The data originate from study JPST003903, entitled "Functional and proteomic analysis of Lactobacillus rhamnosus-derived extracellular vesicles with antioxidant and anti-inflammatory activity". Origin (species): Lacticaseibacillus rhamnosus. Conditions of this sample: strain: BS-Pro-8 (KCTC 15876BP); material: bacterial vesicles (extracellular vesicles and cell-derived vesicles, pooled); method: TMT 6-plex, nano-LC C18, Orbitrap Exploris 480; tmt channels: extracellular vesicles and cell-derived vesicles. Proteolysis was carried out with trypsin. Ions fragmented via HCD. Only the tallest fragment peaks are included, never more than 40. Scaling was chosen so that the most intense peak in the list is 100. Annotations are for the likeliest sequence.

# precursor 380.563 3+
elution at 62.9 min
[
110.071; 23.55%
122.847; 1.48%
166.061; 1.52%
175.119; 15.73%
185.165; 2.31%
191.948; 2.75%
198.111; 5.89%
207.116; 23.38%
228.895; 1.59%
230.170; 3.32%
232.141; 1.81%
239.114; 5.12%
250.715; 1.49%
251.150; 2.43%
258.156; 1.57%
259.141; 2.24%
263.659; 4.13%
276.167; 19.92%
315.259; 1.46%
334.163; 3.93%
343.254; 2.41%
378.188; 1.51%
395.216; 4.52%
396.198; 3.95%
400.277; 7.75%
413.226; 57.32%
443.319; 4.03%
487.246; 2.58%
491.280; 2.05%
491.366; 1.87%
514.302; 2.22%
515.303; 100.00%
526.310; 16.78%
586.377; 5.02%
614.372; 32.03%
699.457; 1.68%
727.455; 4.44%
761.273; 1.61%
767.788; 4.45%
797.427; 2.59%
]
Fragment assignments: 110.071 [immonium H], 175.119 [y1], 198.111 [y3-H2O++], 207.116 [y3++], 230.170 [tag ion], 239.114 [internal HT], 251.150 [internal IH], 258.156 [y2-H2O], 259.141 [y2-NH3], 263.659 [y4++], 276.167 [y2], 315.259 [a1], 343.254 [b1], 395.216 [y3-H2O], 396.198 [y3-NH3], 400.277 [b2], 413.226 [y3], 515.303 [b3], 526.310 [y4], 586.377 [a4], 614.372 [b4], 699.457 [a5], 727.455 [b5], 797.427 [y7]
Leading candidate: (tmt)-LGDVIHTR (99%)
Elemental formula: C47[13C]4H87N14[15N]O14; Monoisotopic mass: 1138.6661 Da; Bonds covered: 7 of 7; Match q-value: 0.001; Residues whose order the peaks leave open: none